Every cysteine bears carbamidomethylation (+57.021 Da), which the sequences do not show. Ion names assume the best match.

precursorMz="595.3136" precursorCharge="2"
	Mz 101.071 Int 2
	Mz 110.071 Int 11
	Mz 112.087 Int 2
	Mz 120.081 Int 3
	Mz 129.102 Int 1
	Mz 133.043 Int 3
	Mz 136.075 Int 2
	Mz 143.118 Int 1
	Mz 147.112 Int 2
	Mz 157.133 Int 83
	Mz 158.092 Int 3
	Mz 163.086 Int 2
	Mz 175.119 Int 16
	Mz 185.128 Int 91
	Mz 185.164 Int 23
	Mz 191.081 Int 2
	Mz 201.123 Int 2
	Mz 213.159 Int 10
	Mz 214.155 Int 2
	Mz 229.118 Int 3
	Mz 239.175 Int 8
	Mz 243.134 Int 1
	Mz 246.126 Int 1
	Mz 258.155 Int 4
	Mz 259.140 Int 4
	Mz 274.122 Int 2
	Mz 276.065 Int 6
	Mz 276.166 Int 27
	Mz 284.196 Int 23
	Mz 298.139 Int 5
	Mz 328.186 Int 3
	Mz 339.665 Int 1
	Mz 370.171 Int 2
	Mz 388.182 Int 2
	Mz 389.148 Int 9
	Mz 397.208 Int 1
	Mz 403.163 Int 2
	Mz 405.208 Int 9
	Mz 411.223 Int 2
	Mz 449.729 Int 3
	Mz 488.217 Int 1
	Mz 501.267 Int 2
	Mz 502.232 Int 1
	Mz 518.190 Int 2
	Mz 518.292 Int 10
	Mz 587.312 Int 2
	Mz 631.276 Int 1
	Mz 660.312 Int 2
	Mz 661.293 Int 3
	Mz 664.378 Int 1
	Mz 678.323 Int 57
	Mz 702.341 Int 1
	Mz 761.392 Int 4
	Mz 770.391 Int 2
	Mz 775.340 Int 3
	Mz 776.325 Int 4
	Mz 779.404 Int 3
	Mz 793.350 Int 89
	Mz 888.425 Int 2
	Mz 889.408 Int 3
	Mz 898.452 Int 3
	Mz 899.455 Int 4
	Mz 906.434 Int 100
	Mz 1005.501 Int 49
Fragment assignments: 175.119 [y1 +R], 276.166 [y2 +T], 405.208 [y3 +E], 518.292 [y4 +L], 678.323 [y5 +C], 339.665 [y5(2+)], 793.350 [y6 +D], 906.434 [y7 +L], 1005.501 [y8 +V], 185.128 [b2 +AL], 284.196 [b3 +V], 158.092 [y1-NH3], 258.155 [y2-H2O], 259.140 [y2-NH3], 388.182 [y3-NH3], 501.267 [y4-NH3], 660.312 [y5-H2O], 661.293 [y5-NH3], 775.340 [y6-H2O], 776.325 [y6-NH3], 888.425 [y7-H2O], 889.408 [y7-NH3], 157.133 [a2], 185.164 [LV-CO internal], 201.123 [LD-CO internal], 213.159 [LV internal], 229.118 [LD internal], 243.134 [LE internal], 246.126 [CL-CO internal], 274.122 [CL internal], 276.065 [DC internal], 328.186 [VLD internal], 389.148 [LDC internal], 403.163 [CLE internal], 488.217 [VLDC internal], 502.232 [LDCL internal], 518.190 [DCLE internal], 112.087 [R-NH3 immonium], 133.043 [C(cam) immonium]
Proposed peptides:
* ALVLDCLETR, 0.99
Modifications: only the fixed ones
Formula: C50H88N14O17S
Bonds covered: 8 of 9
From protein: Formimidoyltransferase-cyclodeaminase (FTCD, O95954)
Protein positions: 530-539
Observed mass: 1188.613 Da
Order taken from the database: A1-L2

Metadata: Sample organism: Homo sapiens. Sample conditions: clinical group: histologically normal; time: adult; material: liver; extract: basic reversed-phase peptide fractionation; method: basic reversed-phase fractionation, LTQ Orbitrap Velos; fraction: 10. Tandem mass spectra were obtained by HCD.